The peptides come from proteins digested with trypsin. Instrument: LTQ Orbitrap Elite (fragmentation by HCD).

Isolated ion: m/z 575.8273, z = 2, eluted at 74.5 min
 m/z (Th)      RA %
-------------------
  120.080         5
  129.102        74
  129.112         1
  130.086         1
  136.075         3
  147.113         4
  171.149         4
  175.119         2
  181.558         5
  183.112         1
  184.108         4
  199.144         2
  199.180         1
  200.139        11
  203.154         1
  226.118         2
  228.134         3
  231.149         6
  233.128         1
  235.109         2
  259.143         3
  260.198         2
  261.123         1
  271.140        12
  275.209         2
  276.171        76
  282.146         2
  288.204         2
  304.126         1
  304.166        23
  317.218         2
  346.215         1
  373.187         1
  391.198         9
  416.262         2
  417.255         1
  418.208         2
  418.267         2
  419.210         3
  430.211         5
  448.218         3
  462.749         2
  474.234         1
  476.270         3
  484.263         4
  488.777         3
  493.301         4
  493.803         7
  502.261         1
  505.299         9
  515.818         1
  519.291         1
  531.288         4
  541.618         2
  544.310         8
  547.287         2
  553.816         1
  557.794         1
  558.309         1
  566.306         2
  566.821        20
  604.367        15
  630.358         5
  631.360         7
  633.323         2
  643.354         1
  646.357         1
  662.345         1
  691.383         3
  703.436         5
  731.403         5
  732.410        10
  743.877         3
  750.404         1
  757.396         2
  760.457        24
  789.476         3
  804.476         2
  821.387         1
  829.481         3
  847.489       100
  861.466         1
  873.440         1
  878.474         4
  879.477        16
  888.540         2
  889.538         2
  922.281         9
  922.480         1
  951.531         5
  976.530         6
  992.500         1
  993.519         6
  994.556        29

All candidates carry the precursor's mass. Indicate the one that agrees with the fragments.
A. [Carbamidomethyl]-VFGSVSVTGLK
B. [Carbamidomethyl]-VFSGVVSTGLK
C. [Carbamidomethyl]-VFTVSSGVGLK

B fits best.

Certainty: 0.85
Peak assignments: imm F = 120.08 | a1 = 129.10 | y1-NH3 = 130.09 | y1 = 147.11 | internal VV-CO = 171.15 | internal VV = 199.14 | internal FS = 235.11 | y2 = 260.20 | a2 = 276.17 | b2 = 304.17 | y3 = 317.22 | b3-H2O = 373.19 | b3 = 391.20 | y4 = 418.27 | b4-H2O = 430.21 | b4 = 448.22 | y10-H2O 2+ = 488.78 | y5 = 505.30 | a5 = 519.29 | b5 = 547.29 | parent-H2O 2+ = 566.82 | y6 = 604.37 | b6 = 646.36 | y7 = 703.44 | y8 = 760.46 | y9-H2O = 829.48 | y9 = 847.49 | b9-H2O = 873.44 | y10 = 994.56